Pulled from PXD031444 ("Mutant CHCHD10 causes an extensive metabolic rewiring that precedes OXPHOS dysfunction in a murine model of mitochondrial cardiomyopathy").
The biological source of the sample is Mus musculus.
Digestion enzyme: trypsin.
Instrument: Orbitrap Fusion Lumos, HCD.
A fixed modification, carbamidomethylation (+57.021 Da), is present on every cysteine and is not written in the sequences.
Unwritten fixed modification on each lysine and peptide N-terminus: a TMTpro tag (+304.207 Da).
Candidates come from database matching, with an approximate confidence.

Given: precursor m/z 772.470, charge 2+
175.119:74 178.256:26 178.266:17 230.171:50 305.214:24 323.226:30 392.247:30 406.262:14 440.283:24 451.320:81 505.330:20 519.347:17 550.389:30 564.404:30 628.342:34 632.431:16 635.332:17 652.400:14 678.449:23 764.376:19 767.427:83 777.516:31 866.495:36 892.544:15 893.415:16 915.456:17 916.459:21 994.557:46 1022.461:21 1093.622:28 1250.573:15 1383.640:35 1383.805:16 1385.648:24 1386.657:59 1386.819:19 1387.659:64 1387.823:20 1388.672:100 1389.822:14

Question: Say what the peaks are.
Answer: 767.427 b4, 451.320 y1, 994.557 b6, 866.495 b5, 777.516 y4, 392.247 b1, 550.389 y2, 1093.622 b7, 305.214 cleaved tag, 678.449 y3, 505.330 b2, 892.544 y5, 652.400 b3

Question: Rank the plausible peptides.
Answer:
* SLFDVQVK (0.99)

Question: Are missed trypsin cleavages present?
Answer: Zero missed sites.

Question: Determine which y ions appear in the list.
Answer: y1, y2, y3, y4 and y5.